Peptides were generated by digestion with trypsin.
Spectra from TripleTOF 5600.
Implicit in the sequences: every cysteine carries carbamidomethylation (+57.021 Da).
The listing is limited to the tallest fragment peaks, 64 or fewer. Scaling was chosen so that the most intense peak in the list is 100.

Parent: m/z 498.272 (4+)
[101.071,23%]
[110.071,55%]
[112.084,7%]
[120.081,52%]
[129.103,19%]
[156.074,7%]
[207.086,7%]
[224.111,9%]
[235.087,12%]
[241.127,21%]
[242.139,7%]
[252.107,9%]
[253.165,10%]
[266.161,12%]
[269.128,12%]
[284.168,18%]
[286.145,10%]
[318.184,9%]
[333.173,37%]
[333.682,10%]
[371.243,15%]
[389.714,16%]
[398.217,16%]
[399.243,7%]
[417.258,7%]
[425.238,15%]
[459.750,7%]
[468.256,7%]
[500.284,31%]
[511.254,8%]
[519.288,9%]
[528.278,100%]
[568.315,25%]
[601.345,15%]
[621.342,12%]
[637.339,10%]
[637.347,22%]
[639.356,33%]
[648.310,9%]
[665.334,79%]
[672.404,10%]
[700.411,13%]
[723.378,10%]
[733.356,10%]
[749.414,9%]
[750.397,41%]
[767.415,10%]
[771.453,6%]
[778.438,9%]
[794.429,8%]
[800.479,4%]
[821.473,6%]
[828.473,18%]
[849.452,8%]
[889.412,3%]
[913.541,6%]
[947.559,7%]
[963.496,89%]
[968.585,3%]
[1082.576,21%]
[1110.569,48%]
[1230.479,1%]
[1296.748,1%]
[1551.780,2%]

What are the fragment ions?
| m/z | ion |
|---|---|
| 284.168 | y2+ +HK |
| 398.217 | y3+ +N |
| 568.315 | y5+ +AV |
| 639.356 | y6+ +A |
| 767.415 | y7+ +Q |
| 399.243 | b3+ +REL |
| 528.278 | b4+ +E |
| 665.334 | b5+ +H |
| 333.173 | b5++ |
| 389.714 | b6++ +L |
| 849.452 | b7+ +A |
| 425.238 | b7++ |
| 963.496 | b8+ +N |
| 1110.569 | b9+ +F |
| 129.103 | y1-H2O+ |
| 266.161 | y2-H2O+ |
| 750.397 | y7-NH3+ |
| 723.378 | y13-NH3++ |
| 269.128 | b2-NH3+ |
| 511.254 | b4-NH3+ |
| 648.310 | b5-NH3+ |
| 371.243 | a3+ |
| 500.284 | a4+ |
| 637.339 | a5+ |
| 1082.576 | a9+ |
| 252.107 | int NH |
| 101.071 | imm(Q) |
| 110.071 | imm(H) |
| 120.081 | imm(F) |

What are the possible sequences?
RELEHLANFLQAAVNHK
Confidence in the match: confident

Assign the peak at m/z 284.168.
The ion observed at m/z 284.168 is y2+. It represents the last 2 residues (HK), charge 1+.

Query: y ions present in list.
y2, y3, y5, y6 and y7.